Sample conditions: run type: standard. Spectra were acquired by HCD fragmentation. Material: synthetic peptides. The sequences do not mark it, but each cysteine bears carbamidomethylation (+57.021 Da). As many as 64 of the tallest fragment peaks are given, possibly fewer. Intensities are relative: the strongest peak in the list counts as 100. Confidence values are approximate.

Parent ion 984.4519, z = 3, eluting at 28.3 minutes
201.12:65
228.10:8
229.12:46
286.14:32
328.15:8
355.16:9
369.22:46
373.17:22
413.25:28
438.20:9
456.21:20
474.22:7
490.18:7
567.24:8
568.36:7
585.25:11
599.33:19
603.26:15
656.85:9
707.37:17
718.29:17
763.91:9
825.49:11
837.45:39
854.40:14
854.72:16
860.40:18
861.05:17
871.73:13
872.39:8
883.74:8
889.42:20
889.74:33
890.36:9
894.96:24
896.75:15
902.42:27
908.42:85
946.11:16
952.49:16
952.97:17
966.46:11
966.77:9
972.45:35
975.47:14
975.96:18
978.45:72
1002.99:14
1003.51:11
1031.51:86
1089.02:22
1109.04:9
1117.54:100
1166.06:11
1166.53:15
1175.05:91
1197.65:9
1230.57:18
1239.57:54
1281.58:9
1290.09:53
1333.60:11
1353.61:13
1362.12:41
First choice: DLGSTEDGDGTDDFLTDKEDEKAKPPR (confidence 0.99)
Mods: none; Formula: C122H191N33O52; Monoisotopic mass: 2950.3316 Da; Precursor neutral mass: 2950.334 Da
Annotation:
369.22 → y3
568.36 → y5
825.49 → y7
413.25 → y7^2+
1197.65 → y10
599.33 → y10^2+
656.85 → y11^2+
707.37 → y12^2+
763.91 → y13^2+
837.45 → y14^2+
894.96 → y15^2+
1002.99 → y17^2+
1031.51 → y18^2+
1089.02 → y19^2+
1117.54 → y20^2+
1175.05 → y21^2+
1239.57 → y22^2+
1290.09 → y23^2+
1333.60 → y24^2+
1362.12 → y25^2+
946.11 → y26^3+
229.12 → b2
286.14 → b3
373.17 → b4
474.22 → b5
603.26 → b6
718.29 → b7
1166.06 → y21-H2O^2+
1166.53 → y21-NH3^2+
1230.57 → y22-H2O^2+
1281.58 → y23-NH3^2+
1353.61 → y25-NH3^2+
355.16 → b4-H2O
456.21 → b5-H2O
585.25 → b6-H2O
201.12 → a2
978.45 → precursor-H2O^3+